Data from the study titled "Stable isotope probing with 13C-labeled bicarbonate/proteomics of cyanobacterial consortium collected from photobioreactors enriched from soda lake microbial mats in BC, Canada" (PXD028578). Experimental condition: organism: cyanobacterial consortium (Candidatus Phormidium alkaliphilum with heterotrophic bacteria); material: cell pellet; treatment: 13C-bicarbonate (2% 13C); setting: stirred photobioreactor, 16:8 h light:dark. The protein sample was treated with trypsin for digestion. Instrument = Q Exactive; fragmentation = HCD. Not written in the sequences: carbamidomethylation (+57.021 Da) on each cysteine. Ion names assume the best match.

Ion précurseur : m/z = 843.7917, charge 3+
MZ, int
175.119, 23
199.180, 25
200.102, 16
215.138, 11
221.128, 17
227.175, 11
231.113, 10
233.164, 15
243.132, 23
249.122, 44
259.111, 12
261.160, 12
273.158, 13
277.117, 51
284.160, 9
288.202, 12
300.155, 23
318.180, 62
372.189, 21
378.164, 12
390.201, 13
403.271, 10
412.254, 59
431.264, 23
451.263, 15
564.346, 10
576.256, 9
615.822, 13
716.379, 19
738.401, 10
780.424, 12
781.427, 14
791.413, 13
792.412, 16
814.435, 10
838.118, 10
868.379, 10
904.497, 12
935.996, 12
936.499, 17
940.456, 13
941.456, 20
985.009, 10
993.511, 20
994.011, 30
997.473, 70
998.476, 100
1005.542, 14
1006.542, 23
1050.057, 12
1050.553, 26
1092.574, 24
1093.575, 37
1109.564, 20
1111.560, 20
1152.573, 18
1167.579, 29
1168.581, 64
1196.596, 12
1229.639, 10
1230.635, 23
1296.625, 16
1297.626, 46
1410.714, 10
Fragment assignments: b3 318.180; y18^2+i 994.011; y19^2+i 1050.553; y10 1092.574; y1 175.119; b4 431.264; y18^2 993.511; y17^2+i 936.499; y9 1005.542; y7 791.413; y19^2 1050.057; y8 904.497; y17^2 935.996; y11 1229.639; y15^2 814.435; a4 403.271; precursor-NH3^3 838.118; y18-NH3^2 985.009
Best candidate: GLFLIDKDGVIQ(deam)HSTINNLAFGR (confidence 0.90)
Modifications: deamidation on Q12; Mass error: +5.7 ppm; Bonds covered: 11 of 22; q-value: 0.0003; Measured neutral mass: 2528.353 Da